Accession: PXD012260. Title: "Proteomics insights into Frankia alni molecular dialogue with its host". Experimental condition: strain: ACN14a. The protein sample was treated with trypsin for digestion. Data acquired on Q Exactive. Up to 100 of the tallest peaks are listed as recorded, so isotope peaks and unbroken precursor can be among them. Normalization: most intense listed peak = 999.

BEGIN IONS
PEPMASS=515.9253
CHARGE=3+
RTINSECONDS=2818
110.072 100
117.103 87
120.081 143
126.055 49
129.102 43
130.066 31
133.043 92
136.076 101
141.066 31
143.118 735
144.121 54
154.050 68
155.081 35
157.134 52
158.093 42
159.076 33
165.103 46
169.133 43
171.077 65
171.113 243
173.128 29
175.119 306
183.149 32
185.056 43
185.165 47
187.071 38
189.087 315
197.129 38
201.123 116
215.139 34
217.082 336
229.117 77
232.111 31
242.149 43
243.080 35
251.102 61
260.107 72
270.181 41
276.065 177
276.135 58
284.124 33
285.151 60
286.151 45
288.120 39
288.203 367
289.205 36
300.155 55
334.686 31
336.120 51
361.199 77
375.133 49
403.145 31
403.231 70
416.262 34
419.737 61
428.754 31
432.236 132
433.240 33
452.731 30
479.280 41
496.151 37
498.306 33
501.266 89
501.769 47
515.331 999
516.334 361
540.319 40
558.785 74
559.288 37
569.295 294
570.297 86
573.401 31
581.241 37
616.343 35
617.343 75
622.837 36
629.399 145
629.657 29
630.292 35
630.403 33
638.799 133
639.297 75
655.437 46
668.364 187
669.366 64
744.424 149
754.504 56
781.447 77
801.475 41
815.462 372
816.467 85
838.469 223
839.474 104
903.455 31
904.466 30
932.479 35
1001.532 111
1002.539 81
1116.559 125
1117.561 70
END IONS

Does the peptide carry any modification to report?
Yes. What should be reported: carbamidomethylation on C4.

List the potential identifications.
1) GIVC[Carbamidomethyl]DYGLVHAWR | 99%

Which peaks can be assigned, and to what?
y_1 (175.119); y_2 (361.199); y_3 (432.236); y_4 (569.295); y_4^2 (285.151); y_5 (668.364); y_5^2 (334.686); y_6 (781.447); y_7 (838.469); y_7^2 (419.737); y_8 (1001.532); y_8^2 (501.266); y_9 (1116.559); y_9^2 (558.785); y_10^2 (638.799); b_2 (171.113); b_3 (270.181); y_1-NH3 (158.093); a_2 (143.118); internal-VC[Carbamidomethyl]-CO (232.111); internal-VC[Carbamidomethyl] (260.107); internal-C[Carbamidomethyl]D (276.065); internal-DYG (336.120); internal-VC[Carbamidomethyl]D (375.133); internal-C[Carbamidomethyl]DYG (496.151); immonium H (110.072); immonium C(cam) (133.043); immonium Y (136.076); a_2+i (144.121); y_3+i (433.240); y_8^2+i (501.769); y_9^2+i (559.288); y_4+i (570.297); y_10^2+i (639.297); y_5+i (669.366); y_7+i (839.474); y_8+i (1002.539); y_9+i (1117.561)
Probably co-isolated: SEADLLDIR, 2+, precursor 516.27. Ions: b_2 (217.082); b_3 (288.120); y_2 (288.203); b_4 (403.145); y_3 (403.231); y_5 (629.399); y_6 (744.424); y_7 (815.462)